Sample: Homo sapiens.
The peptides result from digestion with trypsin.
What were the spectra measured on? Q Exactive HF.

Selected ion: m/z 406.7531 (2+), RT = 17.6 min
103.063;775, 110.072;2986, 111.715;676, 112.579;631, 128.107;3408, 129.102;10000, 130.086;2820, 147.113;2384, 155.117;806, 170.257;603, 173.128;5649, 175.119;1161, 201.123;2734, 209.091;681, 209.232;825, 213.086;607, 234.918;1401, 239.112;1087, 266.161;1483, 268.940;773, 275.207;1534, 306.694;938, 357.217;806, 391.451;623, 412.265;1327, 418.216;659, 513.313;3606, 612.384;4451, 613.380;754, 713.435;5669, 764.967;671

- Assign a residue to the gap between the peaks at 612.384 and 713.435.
  Delta = 101.051; match: threonine (T) (residue mass 101.048).

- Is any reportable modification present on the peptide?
  No, none to report.

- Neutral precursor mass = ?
  Taking the proton mass 1.00728 off the m/z and then multiplying by 2 gives 811.492 Da.

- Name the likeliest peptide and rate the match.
  1. VTVTHKK 0.99

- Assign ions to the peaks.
  - immonium H, 110.072
- y1-H2O, 129.102
- y1-NH3, 130.086
- y1, 147.113
- a2, 173.128
- b2, 201.123
- internal TH, 239.112
- internal HK, 266.161
- y2, 275.207
- y5^2+, 306.694
- y6^2+, 357.217
- y3, 412.265
- y4, 513.313
- y5, 612.384
- y6, 713.435

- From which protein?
  TBC1 domain family member 4 (TBC1D4, O60343), residues 210 to 216.